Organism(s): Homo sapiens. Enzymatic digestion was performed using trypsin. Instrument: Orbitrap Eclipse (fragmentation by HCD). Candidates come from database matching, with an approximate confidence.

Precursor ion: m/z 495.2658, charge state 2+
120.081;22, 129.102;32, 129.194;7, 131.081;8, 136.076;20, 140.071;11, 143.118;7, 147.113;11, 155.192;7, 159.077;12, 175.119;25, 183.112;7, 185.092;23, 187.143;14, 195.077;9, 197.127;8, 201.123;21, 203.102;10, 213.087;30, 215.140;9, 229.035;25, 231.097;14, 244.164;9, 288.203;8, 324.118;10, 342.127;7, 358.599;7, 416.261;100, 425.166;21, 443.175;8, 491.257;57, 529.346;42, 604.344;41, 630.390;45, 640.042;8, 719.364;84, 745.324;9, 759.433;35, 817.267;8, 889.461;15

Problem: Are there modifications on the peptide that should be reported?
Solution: No.

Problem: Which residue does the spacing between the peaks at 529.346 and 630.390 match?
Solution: gap=101.044; residue=threonine (T); residue mass=101.048

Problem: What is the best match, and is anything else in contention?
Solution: ETETLGALR
ID confidence: 0.99

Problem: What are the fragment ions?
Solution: 175.12 y1 | 203.10 a2 | 213.09 b2-18 | 231.10 b2 | 288.20 y2 | 342.13 b3-18 | 416.26 y4 | 443.18 b4-18 | 529.35 y5 | 630.39 y6 | 759.43 y7

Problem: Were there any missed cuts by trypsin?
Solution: The peptide contains none.